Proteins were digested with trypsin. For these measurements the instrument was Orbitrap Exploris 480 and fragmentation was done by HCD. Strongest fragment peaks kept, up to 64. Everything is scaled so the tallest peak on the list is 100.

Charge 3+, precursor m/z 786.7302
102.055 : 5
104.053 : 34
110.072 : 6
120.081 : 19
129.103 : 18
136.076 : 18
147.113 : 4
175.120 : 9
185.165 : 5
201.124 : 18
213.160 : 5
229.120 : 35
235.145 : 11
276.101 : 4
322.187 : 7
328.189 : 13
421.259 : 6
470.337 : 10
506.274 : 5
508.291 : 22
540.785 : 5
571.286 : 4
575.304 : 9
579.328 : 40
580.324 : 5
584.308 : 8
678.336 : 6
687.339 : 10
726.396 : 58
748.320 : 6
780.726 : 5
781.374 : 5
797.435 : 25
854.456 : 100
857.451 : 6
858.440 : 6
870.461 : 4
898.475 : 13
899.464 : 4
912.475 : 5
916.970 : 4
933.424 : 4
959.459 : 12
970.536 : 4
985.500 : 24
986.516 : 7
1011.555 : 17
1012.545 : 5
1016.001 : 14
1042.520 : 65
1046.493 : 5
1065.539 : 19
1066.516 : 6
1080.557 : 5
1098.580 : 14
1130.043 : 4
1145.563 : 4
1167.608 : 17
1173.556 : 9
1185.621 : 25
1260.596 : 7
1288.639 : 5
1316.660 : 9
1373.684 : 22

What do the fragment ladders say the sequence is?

The precursor m/z of 786.7302 at charge 3+ translates to a neutral mass of 2357.169 Da.

From the C-terminus, the y series, with water plus one proton (19.018) as its origin:
y1 175.120: +156.102 = R
y2 322.187: +147.067 = F
y3 421.259: +99.072 = V
y4 508.291: +87.032 = S
y5 579.328: +71.037 = A
y6 726.396: +147.068 = F
y7 797.435: +71.039 = A
y8 854.456: +57.021 = G
y9 985.500: +131.044 = M
y10 1042.520: +57.020 = G
y11 1173.556: +131.036 = M
y12 1260.596: +87.040 = S
Last y ion to whole peptide (MH+): 1097.58 = an unread stretch

Starting from a proton (1.007), the b series reads from the N-terminus:
b2 229.120: +228.113 = a gap that may be D + L/I, or E + V, or M + P (this step gives no order)
b3 328.189: +99.069 = V
b ion 898.475: +570.286 = an unread stretch
b ion 1011.555: +113.080 = L/I
b ion 1098.580: +87.025 = S
b ion 1185.621: +87.041 = S
b ion 1316.660: +131.039 = M
b ion 1373.684: +57.024 = G

That gives {228.113}V{570.286}LSSMGMGAFASVFR; these steps do not settle the rest. L stands for leucine or isoleucine, which have the same mass.

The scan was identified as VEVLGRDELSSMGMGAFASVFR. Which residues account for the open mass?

Gap 228.113 -> VE (228.111)
Gap 570.286 -> LGRDE (570.276)
Calculated mass 2357.151 Da; observed 2357.169 Da.

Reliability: 99%
Assignments: 854.456 y8, 1042.520 y10, 726.396 y6, 579.328 y5, 229.120 b2, 104.053 imm(M), 797.435 y7, 1185.621 b11, 985.500 y9, 508.291 y4, 1373.684 b13, 120.081 imm(F), 1065.539 y20^2, 201.124 a2, 1011.555 b9, 1167.608 b11-18, 1098.580 b10, 1016.001 y19^2, 328.189 b3, 898.475 b8, 959.459 y18^2, 687.339 b13^2, 1173.556 y11, 175.120 y1, 1316.660 b12, 584.308 b11-18^2, 322.187 y2, 1260.596 y12, 421.259 y3, 678.336 b13-18^2, 506.274 b9^2, 213.160 int. VL, 781.374 b15^2, 185.165 int. VL-28, 780.726 precursor-18^3, 540.785 b10-18^2, 102.055 imm(E), 276.101 int. SMG, 1130.043 y21^2